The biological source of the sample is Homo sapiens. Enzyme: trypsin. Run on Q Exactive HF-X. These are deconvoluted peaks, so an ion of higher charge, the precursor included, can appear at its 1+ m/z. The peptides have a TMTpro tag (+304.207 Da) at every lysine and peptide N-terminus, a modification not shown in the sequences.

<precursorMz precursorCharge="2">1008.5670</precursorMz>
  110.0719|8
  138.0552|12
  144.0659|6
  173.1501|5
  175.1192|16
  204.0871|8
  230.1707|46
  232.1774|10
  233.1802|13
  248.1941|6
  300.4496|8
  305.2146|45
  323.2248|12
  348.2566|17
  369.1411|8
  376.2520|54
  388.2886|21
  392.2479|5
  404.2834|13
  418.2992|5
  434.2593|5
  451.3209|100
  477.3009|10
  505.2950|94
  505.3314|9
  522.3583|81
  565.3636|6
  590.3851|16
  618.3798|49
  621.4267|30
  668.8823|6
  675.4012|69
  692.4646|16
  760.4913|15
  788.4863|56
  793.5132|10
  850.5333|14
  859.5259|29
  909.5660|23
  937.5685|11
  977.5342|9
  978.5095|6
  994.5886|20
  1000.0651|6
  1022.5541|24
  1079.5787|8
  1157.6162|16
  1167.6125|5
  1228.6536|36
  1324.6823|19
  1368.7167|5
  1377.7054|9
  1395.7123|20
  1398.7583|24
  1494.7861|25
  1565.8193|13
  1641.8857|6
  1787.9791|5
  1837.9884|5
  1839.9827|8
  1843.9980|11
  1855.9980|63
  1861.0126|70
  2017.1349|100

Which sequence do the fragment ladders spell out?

The precursor at m/z 1008.5670 with charge 2+ has a neutral mass of 2015.119 Da.

y series, reading in from the C-terminus, initial value water plus a proton (19.018):
y1 451.3209: +432.3031 = K(+304.21)
y2 522.3583: +71.0374 = A
y3 621.4267: +99.0684 = V
y4 692.4646: +71.0379 = A
y5 793.5132: +101.0486 = T
y6 850.5333: +57.0201 = G
y7 937.5685: +87.0352 = S
y8 994.5886: +57.0201 = G
y9 1157.6162: +163.0276 = M(+31.99)
y10 1228.6536: +71.0374 = A
y12 1398.7583: +170.1047 = perhaps A + V, or G + L/I (order unknown)
The gap from the last y ion to the whole peptide (MH+) is 617.37, which corresponds to a stretch of undetermined residues

b ladder from the N-terminus, baseline proton = 1.007:
b1 376.2520: +375.2447 = A with the terminal +304.21
b2 505.2950: +129.0430 = E
b3 618.3798: +113.0848 = L/I
b4 675.4012: +57.0214 = G
b5 788.4863: +113.0851 = L/I
b6 859.5259: +71.0396 = A
b7 1022.5541: +163.0282 = M(+31.99)
b8 1079.5787: +57.0246 = G
b 1324.6823: +245.1036 = a stretch of undetermined residues
b 1395.7123: +71.0300 = A
b 1494.7861: +99.0738 = V
b 1565.8193: +71.0332 = A
Delta (MH+ - H2O - last b): 432.30 = K(+304.21)

The matched peptide is AEIGIAM(diox)GSGTAVAK, calculated mass 2015.122 Da. These steps cannot tell L from I.

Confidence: 0.90
Fragment assignments:
305.2146	cleaved tag
348.2566	a1
376.2520	b1
451.3209	y1
477.3009	a2
505.2950	b2
505.3314	y2-17
522.3583	y2
590.3851	a3
618.3798	b3
621.4267	y3
675.4012	b4
692.4646	y4
760.4913	a5
788.4863	b5
793.5132	y5
850.5333	y6
859.5259	b6
937.5685	y7
994.5886	y8
1000.0651	precursor-17^2+
1022.5541	b7
1079.5787	b8
1157.6162	y9
1228.6536	y10
1324.6823	b11
1377.7054	b12-18
1395.7123	b12
1398.7583	y12
1494.7861	b13
1565.8193	b14